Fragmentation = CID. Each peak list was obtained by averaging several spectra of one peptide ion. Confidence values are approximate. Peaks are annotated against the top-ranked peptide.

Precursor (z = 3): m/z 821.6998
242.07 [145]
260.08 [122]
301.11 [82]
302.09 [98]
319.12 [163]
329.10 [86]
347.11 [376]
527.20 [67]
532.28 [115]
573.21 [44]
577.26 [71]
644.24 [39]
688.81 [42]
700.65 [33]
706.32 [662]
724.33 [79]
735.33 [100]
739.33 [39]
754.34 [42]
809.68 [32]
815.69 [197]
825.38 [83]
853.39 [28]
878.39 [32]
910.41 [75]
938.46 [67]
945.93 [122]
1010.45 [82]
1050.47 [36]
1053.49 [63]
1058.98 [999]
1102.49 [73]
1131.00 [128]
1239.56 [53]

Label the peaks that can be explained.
{"242.07": "b(3)-H2O", "260.08": "b(3)", "301.11": "int. AND", "319.12": "a(4)", "329.10": "b(4)-H2O", "347.11": "b(4)", "527.20": "int. PEAND", "573.21": "b(6)", "577.26": "y(4)", "644.24": "b(7)", "688.81": "y(10) 2+", "706.32": "y(5)-H2O", "724.33": "y(5)", "735.33": "y(18) 3+", "739.33": "y(11) 2+", "754.34": "y(19) 3+", "815.69": "prec-H2O 3+", "825.38": "y(6)", "853.39": "y(13) 2+", "910.41": "y(14) 2+", "938.46": "y(7)", "945.93": "y(15) 2+", "1010.45": "y(16) 2+", "1050.47": "y(17)-NH3 2+", "1053.49": "y(8)", "1058.98": "y(17) 2+", "1102.49": "y(18) 2+", "1131.00": "y(19) 2+", "1239.56": "y(9)"}

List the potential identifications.
DSGSPEANDLTHWDLTFWSER
Certainty: 0.99
Close rivals: -